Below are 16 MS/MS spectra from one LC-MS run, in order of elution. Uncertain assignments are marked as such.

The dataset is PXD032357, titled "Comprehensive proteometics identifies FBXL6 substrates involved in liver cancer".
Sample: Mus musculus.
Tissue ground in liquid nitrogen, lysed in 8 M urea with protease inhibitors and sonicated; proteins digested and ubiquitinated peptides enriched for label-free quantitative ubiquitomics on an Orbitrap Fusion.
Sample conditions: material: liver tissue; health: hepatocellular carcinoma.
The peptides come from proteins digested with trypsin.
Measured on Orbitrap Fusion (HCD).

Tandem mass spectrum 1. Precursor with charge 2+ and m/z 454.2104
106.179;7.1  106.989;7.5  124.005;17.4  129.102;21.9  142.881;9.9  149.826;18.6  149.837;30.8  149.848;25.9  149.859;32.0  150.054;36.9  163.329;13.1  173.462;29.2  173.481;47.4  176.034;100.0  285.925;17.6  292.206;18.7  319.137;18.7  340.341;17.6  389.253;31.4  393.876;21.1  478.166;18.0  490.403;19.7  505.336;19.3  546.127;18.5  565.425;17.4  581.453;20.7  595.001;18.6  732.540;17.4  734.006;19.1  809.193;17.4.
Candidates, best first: unassigned

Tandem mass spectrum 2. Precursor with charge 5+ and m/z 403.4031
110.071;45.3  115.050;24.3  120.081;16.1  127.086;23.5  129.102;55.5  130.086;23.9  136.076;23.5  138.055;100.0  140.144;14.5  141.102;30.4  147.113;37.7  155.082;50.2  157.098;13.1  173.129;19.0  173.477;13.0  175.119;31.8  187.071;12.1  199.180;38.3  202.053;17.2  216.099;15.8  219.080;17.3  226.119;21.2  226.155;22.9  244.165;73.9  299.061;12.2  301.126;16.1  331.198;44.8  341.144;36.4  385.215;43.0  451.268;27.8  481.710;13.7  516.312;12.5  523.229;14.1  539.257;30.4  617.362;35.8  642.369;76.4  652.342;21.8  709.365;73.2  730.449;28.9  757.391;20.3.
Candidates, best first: {"AM[+15.9949]ADSPHYHTVLTK[+114.0429]SPK": 0.90}
Calculated mass: 2011.9786 Da
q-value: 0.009
Interpreted peaks: 244.165 y2, 129.102 y1-H2O, 155.082 b2-CH4SO, 110.071 H immonium, 331.198 y3, 147.113 y1, 341.144 b4-CH4SO, 451.268 int(HTVL), 130.086 y1-NH3, 136.076 Y immonium, 226.155 y2-H2O, 226.119 b3-CH4SO, 219.080 b2, 157.098 y3-H2O 2+

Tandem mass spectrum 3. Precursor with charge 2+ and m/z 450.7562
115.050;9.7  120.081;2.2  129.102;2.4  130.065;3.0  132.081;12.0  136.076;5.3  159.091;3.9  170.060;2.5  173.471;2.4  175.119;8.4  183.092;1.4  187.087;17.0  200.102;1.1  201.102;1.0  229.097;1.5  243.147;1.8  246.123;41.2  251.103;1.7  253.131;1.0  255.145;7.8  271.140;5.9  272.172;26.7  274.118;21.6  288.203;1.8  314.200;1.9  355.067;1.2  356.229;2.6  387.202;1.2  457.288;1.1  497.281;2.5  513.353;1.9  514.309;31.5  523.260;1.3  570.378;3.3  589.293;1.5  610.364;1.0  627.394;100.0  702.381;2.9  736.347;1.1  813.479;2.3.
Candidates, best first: no reliable match

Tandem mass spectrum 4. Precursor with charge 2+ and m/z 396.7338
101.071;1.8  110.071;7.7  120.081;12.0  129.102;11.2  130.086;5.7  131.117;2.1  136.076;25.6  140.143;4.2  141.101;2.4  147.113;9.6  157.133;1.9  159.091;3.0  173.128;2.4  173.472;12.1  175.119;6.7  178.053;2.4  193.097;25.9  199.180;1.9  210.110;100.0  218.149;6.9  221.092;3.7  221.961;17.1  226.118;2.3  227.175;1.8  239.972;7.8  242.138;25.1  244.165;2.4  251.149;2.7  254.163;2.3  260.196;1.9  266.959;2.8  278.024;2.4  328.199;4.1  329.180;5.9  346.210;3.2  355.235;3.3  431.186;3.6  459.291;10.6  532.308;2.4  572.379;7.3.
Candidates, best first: {"GYILQAK": 0.95}
Calculated mass: 791.4541 Da
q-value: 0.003
Interpreted peaks: 193.097 a2, 136.076 Y immonium, 129.102 y1-H2O, 459.291 y4, 147.113 y1, 572.379 y5, 218.149 y2, 329.180 y3-NH3, 130.086 y1-NH3, 328.199 y3-H2O, 221.092 b2, 355.235 int(ILQ), 346.210 y3, 101.071 Q immonium

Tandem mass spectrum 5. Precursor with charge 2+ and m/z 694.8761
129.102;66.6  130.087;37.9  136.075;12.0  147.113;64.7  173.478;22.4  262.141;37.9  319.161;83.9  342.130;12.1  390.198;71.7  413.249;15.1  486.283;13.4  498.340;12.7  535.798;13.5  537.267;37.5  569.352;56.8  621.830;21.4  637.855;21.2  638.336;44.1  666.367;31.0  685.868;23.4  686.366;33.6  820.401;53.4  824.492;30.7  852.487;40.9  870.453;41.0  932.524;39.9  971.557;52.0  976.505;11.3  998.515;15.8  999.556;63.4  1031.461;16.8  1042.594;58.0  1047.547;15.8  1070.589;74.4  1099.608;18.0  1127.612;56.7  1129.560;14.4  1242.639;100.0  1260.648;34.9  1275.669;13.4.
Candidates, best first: unidentified

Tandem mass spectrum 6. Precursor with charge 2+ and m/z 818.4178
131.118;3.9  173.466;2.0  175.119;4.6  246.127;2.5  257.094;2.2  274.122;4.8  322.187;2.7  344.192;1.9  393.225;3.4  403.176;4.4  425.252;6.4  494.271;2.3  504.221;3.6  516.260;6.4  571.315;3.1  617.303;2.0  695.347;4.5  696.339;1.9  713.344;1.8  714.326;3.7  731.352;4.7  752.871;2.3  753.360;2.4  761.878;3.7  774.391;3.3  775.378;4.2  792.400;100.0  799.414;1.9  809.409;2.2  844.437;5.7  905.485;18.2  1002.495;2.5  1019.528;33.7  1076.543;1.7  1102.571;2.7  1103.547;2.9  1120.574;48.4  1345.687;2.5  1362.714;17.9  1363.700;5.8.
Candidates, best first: {"IC[+57.0215]K[+114.0429]TNLPSNTAFR": 0.99}
Calculated mass: 1634.8199 Da
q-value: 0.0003
Interpreted peaks: 792.400 y7, 1120.574 y10, 1019.528 y9, 905.485 y8, 1362.714 y11, 516.260 b3, 844.437 b6, 274.122 b2, 731.352 b5, 175.119 y1, 695.347 y6, 403.176 int(C[+57.0215]K[+114.0429]), 775.378 y7-NH3, 761.878 y12 2+, 714.326 b5-NH3, 504.221 int(C[+57.0215]K[+114.0429]T), 393.225 y3, 774.391 y7-H2O, 1103.547 y10-NH3, 1102.571 y10-H2O, 322.187 y2, 1345.687 y11-NH3, 246.127 a2, 1002.495 y9-NH3, 753.360 y12-NH3 2+, 752.871 y12-H2O 2+, 494.271 y4, 809.409 p-H2O 2+, 617.303 b4, 344.192 int(K[+114.0429]T), 713.344 b5-H2O

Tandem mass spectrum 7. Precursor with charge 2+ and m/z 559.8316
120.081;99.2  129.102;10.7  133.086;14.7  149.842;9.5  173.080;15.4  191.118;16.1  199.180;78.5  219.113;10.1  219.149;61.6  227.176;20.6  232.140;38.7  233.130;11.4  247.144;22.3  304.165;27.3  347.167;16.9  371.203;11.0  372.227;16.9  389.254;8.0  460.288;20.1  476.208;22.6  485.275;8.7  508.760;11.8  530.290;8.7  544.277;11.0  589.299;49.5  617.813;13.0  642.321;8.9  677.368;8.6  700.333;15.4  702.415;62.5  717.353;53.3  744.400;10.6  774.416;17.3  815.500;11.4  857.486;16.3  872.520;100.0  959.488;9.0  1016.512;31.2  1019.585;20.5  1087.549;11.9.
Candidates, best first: {"VFGILEK[+114.0429]AK": 0.90, "VFGILEKAK[+114.0429]": 0.10}
The site of the modification is ambiguous.
Calculated mass: 1117.6495 Da
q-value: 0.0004
Interpreted peaks for the first candidate: 872.520 y7, 120.081 F immonium, 199.180 int(IL-CO), 702.415 y5, 219.149 a2, 304.165 b3, 247.144 b2, 227.176 int(IL), 1019.585 y8, 460.288 y3, 815.500 y6, 129.102 y1-H2O, 485.275 int(LEK[+114.0429])

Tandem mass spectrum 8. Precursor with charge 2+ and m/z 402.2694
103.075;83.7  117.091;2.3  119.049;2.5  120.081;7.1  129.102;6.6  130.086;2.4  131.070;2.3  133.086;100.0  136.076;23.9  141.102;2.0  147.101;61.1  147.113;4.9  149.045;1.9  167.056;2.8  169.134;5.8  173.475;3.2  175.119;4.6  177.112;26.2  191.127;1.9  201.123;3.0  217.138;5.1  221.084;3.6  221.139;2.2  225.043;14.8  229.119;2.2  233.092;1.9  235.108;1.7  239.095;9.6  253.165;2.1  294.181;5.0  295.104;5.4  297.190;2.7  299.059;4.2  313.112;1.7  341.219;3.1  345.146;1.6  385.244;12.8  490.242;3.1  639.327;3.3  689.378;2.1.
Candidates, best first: no peptide assigned

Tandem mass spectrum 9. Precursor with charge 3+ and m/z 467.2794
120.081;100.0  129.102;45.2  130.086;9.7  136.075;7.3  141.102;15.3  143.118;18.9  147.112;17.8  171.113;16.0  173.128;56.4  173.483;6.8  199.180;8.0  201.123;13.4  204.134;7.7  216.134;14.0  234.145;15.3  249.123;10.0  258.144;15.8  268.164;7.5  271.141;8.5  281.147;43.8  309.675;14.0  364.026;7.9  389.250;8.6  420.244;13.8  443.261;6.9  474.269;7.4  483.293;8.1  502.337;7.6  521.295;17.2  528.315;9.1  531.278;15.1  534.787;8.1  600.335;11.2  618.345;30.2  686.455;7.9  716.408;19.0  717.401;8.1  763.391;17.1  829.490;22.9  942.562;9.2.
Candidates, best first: unidentified

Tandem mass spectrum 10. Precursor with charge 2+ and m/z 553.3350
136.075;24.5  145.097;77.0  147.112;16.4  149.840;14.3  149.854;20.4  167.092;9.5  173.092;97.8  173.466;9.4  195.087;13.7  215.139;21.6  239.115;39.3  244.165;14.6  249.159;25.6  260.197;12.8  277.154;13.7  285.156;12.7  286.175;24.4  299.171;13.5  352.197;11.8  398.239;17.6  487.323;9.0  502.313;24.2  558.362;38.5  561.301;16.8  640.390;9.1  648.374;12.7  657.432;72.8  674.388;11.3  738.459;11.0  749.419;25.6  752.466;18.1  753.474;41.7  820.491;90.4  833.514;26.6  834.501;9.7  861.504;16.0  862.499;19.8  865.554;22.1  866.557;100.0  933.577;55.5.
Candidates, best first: none found

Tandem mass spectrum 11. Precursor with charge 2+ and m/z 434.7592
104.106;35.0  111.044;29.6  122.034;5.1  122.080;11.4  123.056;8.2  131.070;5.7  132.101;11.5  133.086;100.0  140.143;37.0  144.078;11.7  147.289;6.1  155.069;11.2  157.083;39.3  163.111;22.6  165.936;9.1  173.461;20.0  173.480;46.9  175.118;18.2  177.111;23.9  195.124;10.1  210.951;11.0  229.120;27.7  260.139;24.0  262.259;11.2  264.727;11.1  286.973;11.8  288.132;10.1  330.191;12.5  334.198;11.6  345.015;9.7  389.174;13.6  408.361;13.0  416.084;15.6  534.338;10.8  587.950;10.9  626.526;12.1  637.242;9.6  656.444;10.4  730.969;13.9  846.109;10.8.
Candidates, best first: no peptide assigned

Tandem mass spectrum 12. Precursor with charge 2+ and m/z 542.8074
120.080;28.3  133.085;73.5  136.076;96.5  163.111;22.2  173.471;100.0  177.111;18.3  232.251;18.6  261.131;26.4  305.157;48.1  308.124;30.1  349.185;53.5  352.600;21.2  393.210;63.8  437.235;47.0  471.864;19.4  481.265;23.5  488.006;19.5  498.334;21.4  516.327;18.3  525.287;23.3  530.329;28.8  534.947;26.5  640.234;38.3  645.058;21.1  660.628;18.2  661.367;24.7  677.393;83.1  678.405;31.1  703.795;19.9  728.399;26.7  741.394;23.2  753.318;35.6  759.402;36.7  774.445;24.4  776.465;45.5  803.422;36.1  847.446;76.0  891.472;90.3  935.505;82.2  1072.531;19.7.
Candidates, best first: no confident match

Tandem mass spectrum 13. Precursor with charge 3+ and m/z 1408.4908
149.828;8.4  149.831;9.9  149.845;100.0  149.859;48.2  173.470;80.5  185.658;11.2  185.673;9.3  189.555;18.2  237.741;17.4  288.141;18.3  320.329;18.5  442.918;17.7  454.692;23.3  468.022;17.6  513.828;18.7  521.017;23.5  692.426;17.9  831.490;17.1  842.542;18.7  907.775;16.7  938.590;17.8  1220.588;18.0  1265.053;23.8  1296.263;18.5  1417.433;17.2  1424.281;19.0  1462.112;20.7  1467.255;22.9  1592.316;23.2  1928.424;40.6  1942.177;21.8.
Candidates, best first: unassigned

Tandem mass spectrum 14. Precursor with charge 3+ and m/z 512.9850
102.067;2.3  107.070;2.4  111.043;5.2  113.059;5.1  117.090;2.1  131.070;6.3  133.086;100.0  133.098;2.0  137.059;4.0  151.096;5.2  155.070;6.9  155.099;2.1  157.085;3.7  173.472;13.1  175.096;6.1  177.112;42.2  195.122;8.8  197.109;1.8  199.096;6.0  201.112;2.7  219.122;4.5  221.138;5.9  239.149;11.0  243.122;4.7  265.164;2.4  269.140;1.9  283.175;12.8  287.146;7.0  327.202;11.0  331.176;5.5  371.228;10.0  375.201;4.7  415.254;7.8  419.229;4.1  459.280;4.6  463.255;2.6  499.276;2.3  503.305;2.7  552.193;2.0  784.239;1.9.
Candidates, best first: no reliable match

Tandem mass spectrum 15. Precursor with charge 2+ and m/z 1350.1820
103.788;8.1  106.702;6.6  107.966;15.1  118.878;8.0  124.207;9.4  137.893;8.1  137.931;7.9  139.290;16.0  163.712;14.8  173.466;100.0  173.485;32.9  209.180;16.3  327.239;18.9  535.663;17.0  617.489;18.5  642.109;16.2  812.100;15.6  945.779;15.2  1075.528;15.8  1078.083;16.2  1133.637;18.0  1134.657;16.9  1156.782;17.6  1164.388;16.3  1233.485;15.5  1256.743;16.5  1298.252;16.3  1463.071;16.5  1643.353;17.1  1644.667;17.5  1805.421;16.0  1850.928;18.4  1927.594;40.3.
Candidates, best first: no confident match

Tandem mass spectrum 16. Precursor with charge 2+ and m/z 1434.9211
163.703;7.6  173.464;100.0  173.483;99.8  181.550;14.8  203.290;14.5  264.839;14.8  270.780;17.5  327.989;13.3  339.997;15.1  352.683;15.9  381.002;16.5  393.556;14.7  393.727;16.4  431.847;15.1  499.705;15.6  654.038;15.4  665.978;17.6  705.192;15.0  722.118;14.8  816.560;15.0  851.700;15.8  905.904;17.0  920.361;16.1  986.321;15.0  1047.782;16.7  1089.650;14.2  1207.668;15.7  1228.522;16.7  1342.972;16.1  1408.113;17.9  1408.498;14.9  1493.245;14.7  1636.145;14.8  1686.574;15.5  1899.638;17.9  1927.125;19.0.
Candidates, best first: no peptide assigned